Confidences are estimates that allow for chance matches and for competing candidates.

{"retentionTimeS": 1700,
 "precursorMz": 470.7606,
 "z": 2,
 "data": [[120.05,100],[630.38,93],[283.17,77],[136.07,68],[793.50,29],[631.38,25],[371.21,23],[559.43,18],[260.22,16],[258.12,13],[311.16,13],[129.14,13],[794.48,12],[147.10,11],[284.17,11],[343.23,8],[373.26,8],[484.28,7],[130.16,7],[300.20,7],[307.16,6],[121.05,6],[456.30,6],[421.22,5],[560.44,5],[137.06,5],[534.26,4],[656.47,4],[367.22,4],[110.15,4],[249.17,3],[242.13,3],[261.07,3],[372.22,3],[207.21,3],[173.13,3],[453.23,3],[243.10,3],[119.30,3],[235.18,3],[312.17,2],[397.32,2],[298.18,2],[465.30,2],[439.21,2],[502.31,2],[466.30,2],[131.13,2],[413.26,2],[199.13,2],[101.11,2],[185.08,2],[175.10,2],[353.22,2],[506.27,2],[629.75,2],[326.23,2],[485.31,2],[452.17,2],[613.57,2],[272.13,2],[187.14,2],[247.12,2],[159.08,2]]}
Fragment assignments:
y1-H2O: 129.14
imm(Y): 136.07
y1: 147.10
y2: 260.22
a2: 283.17
b2: 311.16
y3: 373.26
b4-H2O: 421.22
b4: 439.21
y4-H2O: 484.28
y4: 502.31
y5: 559.43
y5 iso1: 560.44
y6: 630.38
y6 iso1: 631.38
y7: 793.50
Suggested sequence: FYAGEIIK
ID confidence: very high
Precursor mass error: +0.1 ppm
Matched intensity: 57%
Cleavages seen: 7 of 7
Measured neutral mass: 939.507 Da
Order not shown by the fragments: none

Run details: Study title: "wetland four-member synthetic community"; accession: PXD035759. Experimental condition: organism: Ruminiclostridium cellulolyticum + Desulfovibrio vulgaris + Methanospirillum hungatei + Methanosaeta concilii; strain: H10 + Hildenborough + JF-1 + GP6; material: cells (quad-culture cell pellet); medium: modified VM medium with 10 g/L cellulose. The peptides come from proteins digested with trypsin. Run on LTQ Orbitrap Elite, fragmented with HCD. Expect fragment mass errors of up to 0.5 m/z.